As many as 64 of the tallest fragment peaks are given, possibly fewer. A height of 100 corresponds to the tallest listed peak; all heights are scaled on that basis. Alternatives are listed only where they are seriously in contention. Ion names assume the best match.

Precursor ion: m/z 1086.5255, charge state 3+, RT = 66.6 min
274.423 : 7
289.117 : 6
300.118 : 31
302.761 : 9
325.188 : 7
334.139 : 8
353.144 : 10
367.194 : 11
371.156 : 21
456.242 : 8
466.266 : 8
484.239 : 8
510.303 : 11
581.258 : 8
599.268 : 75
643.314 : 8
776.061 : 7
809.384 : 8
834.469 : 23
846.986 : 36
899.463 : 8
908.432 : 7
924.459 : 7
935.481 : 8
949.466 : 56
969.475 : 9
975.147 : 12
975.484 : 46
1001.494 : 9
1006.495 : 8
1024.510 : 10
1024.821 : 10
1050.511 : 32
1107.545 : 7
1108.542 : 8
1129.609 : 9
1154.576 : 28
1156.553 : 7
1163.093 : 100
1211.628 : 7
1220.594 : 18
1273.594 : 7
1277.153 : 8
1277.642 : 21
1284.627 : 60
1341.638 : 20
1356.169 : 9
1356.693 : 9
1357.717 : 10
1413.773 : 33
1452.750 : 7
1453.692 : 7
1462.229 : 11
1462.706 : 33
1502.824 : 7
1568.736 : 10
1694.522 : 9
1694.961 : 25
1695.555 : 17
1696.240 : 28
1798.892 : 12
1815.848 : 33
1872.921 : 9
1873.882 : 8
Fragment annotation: 300.118: internal PDS; 325.188: internal PLN; 334.139: b3; 367.194: y3; 371.156: internal PDSA; 466.266: y4; 484.239: internal PDSAL; 599.268: internal PDSALD; 809.384: y13²⁺; 908.432: y15²⁺; 949.466: y8; 1001.494: y16²⁺; 1050.511: y9; 1154.576: y19-H2O²⁺; 1277.642: y21²⁺; 1284.627: y11; 1356.693: y23²⁺; 1453.692: y12-NH3; 1462.706: y25²⁺; 1815.848: y15
Ranked matches:
#1 DAFPDSALDPLNK[Carboxymethyl]PTFWPHTPEEQVGYK, probability 0.40

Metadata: Derived from Drosophila melanogaster. Sample conditions: material: flight muscle. Cleaved with trypsin. Instrument: Q Exactive HF; fragmentation: HCD.